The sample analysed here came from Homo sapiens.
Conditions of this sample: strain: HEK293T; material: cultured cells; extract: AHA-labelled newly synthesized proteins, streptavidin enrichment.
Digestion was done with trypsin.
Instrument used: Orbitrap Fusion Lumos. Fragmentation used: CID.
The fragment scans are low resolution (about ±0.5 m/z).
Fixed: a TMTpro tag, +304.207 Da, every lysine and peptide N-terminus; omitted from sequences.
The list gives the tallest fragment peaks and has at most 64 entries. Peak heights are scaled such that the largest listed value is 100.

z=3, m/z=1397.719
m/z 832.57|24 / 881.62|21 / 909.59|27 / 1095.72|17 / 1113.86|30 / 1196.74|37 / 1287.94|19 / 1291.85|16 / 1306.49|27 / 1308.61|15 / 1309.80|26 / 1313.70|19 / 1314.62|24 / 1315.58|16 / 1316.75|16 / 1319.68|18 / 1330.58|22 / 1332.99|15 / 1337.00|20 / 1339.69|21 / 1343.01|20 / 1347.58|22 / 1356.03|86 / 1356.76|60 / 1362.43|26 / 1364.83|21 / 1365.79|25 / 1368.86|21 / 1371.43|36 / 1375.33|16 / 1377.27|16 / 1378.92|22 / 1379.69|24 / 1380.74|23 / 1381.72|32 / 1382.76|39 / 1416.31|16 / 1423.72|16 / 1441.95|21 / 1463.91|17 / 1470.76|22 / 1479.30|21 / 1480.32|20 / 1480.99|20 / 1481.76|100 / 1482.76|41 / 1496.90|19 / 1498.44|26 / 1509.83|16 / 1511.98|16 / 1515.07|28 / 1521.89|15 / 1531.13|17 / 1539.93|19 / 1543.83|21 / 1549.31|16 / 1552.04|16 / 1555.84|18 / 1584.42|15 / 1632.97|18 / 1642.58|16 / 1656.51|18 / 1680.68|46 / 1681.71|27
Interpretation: WLVEPQIDDPNSNLEEAINEAEAITSVNSLGSK (prob. 0.90)
Mods: only the fixed ones; Formula: C170[13C]14H294N42[15N]4O64; Matched intensity: 20%; Precursor neutral mass: 4190.135 Da; Residues whose order the peaks leave open: W1-E4, P5-A21, E22-A23, S26-V27, N28-K33
Labelled peaks:
m/z 832.57|24 b4 / 881.62|21 unknown / 909.59|27 y6 / 1095.72|17 y8 / 1113.86|30 unknown / 1196.74|37 y9 / 1287.94|19 unknown / 1291.85|16 unknown / 1306.49|27 unknown / 1308.61|15 unknown / 1309.80|26 y10 / 1313.70|19 unknown / 1314.62|24 unknown / 1315.58|16 unknown / 1316.75|16 unknown / 1319.68|18 unknown / 1330.58|22 unknown / 1332.99|15 unknown / 1337.00|20 unknown / 1339.69|21 unknown / 1343.01|20 unknown / 1347.58|22 unknown / 1356.03|86 unknown / 1356.76|60 unknown / 1362.43|26 unknown / 1364.83|21 unknown / 1365.79|25 unknown / 1368.86|21 unknown / 1371.43|36 unknown / 1375.33|16 unknown / 1377.27|16 unknown / 1378.92|22 unknown / 1379.69|24 unknown / 1380.74|23 unknown / 1381.72|32 unknown / 1382.76|39 b9-H2O / 1416.31|16 unknown / 1423.72|16 unknown / 1441.95|21 b23++ / 1463.91|17 unknown / 1470.76|22 unknown / 1479.30|21 unknown / 1480.32|20 unknown / 1480.99|20 unknown / 1481.76|100 unknown / 1482.76|41 unknown / 1496.90|19 unknown / 1498.44|26 b24++ / 1509.83|16 y12 / 1511.98|16 unknown / 1515.07|28 unknown / 1521.89|15 unknown / 1531.13|17 unknown / 1539.93|19 b25-H2O++ / 1543.83|21 unknown / 1549.31|16 unknown / 1552.04|16 unknown / 1555.84|18 unknown / 1584.42|15 unknown / 1632.97|18 b27-H2O++ / 1642.58|16 unknown / 1656.51|18 unknown / 1680.68|46 y29++ / 1681.71|27 unknown